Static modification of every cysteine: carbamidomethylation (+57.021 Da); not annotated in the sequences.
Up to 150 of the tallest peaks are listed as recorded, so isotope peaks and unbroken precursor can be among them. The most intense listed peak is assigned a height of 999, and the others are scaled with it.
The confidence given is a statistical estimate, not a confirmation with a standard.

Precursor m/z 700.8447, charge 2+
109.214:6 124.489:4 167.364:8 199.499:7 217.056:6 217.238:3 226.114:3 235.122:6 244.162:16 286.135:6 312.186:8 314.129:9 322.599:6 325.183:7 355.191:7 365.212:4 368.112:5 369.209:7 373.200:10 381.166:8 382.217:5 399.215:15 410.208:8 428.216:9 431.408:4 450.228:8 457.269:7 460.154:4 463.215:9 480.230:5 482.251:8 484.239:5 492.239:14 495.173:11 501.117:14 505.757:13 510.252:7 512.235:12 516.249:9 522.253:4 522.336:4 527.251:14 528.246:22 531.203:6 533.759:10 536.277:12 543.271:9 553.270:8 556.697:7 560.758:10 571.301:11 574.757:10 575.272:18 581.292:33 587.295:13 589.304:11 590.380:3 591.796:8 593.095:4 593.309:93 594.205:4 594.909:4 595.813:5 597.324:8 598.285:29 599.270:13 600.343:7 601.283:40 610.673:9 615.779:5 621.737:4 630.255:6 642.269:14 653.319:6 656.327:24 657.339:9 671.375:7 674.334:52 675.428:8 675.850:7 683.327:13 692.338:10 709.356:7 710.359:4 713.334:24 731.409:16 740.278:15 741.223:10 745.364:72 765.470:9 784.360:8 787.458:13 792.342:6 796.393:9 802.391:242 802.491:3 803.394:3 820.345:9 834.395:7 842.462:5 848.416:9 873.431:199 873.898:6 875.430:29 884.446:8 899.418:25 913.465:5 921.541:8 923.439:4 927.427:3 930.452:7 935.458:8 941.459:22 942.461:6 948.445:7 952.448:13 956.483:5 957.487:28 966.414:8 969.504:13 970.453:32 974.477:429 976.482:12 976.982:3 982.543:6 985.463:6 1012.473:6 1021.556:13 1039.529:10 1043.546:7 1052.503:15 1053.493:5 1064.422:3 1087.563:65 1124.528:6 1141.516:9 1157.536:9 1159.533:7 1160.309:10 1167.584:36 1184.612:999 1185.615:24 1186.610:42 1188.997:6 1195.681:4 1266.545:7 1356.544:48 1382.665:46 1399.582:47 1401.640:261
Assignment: SEPITAGASDVEPK (confidence 99%)
Formula: C59H97N15O24
Monoisotopic mass: 1399.6831 Da
Mass error: -5.9 ppm
Cleavages seen: 11 of 13
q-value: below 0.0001
Protein's organism: Periconia digitata
Precursor neutral mass: 1399.675 Da
Residues the ladder does not order: D10-V11, P13-K14
Assigned peaks:
  244.16 y2
  286.14 a3
  314.13 b3
  355.19 y3-H2O
  373.20 y3
  428.22 y9-H2O²⁺
  510.25 b5-H2O
  581.29 b6-H2O
  587.30 y5
  656.33 b7
  657.34 y13²⁺
  674.33 y6
  692.34 prec-NH3²⁺
  709.36 b8-H2O
  710.36 b8-H2O iso1
  745.36 y7
  796.39 b9-H2O
  802.39 y8
  803.39 y8 iso1
  873.43 y9
  974.48 y10
  1087.56 y11
  1157.54 b12
  1167.58 y12-NH3
  1184.61 y12
  1185.62 y12 iso1

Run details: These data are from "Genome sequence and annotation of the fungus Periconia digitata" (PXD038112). Sample species: Periconia digitata. Recorded for this sample: strain: Y3 (CNCM I-4278); material: mycelium. Peptides were produced with trypsin as the protease. Which instrument? timsTOF Pro.